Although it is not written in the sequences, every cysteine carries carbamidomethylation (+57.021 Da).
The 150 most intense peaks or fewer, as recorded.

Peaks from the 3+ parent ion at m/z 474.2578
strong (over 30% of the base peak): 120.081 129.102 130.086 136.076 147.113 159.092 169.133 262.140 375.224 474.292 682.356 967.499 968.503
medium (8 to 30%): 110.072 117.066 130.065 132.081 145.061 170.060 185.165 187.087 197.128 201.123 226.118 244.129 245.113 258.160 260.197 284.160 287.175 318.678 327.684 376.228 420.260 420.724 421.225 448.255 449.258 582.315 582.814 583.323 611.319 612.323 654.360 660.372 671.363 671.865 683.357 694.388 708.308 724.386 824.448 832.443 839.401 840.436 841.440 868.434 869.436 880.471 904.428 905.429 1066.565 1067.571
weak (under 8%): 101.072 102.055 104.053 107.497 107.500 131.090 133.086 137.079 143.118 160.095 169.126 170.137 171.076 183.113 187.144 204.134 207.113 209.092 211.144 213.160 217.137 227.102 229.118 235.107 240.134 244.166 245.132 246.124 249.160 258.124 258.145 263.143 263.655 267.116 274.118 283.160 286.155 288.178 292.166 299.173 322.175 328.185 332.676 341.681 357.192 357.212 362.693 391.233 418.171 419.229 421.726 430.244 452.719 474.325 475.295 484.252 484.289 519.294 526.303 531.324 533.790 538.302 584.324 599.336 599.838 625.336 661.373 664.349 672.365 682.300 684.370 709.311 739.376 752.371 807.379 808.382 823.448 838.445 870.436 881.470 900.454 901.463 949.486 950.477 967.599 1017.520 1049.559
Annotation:
* 147.113 = y1 +K
* 260.197 = y2 +L
* 375.224 = y3 +D
* 531.324 = y4 +R
* 694.388 = y5 +Y
* 880.471 = y6 +W
* 967.499 = y7 +S
* 484.252 = y7^2+
* 1066.565 = y8 +V
* 533.790 = y8^2+
* 582.315 = y9^2+ +P
* 145.061 = b2 +SG
* 258.145 = b3 +I
* 129.102 = y1-18
* 130.086 = y1-17
* 357.212 = y3-18
* 949.486 = y7-18
* 950.477 = y7-17
* 240.134 = b3-18
* 117.066 = a2
* 284.160 = int(PVS)
* 136.076 = immonium Y
* 159.092 = immonium W
* 131.090 = y1-17 iso1
* 137.079 = immonium Y iso1
* 160.095 = immonium W iso1
* 376.228 = y3 iso1
* 582.814 = y9^2+ iso1
* 881.470 = y6 iso1
* 968.503 = y7 iso1
* 1067.571 = y8 iso1
Top candidate: SGIPVSWYRDLK
Reliability: high
Modified residues: none
Elemental formula: C66H101N17O18
Precursor error: +0.4 ppm
Precursor neutral mass: 1419.752 Da

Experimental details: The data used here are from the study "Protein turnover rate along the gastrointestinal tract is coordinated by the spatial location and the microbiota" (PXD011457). organism=Mus musculus. Recorded for this sample: fraction: SAX fraction pH 3. Digested with trypsin. These are HCD spectra.